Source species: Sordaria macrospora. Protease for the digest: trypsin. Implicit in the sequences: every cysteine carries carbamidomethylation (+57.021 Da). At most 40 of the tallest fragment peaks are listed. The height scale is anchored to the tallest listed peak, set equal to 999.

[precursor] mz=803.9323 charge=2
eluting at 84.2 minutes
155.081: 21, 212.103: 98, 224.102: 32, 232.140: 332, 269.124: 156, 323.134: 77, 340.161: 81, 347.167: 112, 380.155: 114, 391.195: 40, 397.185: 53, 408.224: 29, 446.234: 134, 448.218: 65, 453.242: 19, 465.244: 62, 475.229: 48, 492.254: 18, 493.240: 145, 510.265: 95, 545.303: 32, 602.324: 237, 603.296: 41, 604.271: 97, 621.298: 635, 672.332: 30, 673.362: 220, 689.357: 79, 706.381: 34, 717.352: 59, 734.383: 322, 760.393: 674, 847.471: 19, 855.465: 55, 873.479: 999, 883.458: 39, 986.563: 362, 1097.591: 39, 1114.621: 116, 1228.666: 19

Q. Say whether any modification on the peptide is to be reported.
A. The answer is yes: cyclisation to pyroglutamate on the N-terminus.

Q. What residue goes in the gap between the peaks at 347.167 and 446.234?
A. Difference 99.067, in line with valine (V) (residue mass 99.068).

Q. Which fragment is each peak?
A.
  155.081 int(GP)
  212.103 int(PN)
  232.140 y2
  269.124 int(GPN)
  340.161 int(PNQ)
  347.167 y3
  397.185 int(GPNQ)
  446.234 y4
  453.242 int(PNQI)
  465.244 a5
  475.229 b5-H2O
  493.240 b5
  545.303 y5
  602.324 y6
  604.271 b6-NH3
  621.298 b6
  673.362 y7
  717.352 b7-NH3
  734.383 b7
  760.393 y8
  847.471 b8
  855.465 y9-H2O
  873.479 y9
  986.563 y10
  1097.591 y11-NH3
  1114.621 y11
  1228.666 y12

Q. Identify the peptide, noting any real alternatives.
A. [-17.0265]-QLGPNQILSAGVVDGR (prob. 0.99)

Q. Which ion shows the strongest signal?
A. The identity of the m/z 873.479 peak is y9: the last 9 residues (LSAGVVDGR), charge 1+.

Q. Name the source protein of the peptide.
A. 5-methyltetrahydropteroyltriglutamate--homocysteine S-methyltransferase (SMACR_05345, A0A8S8ZWH3), residues 284 to 299.

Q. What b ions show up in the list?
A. b5, b6, b7 and b8.

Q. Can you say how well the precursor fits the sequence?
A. The calculated m/z is 803.9310, so the error is +1.6 ppm.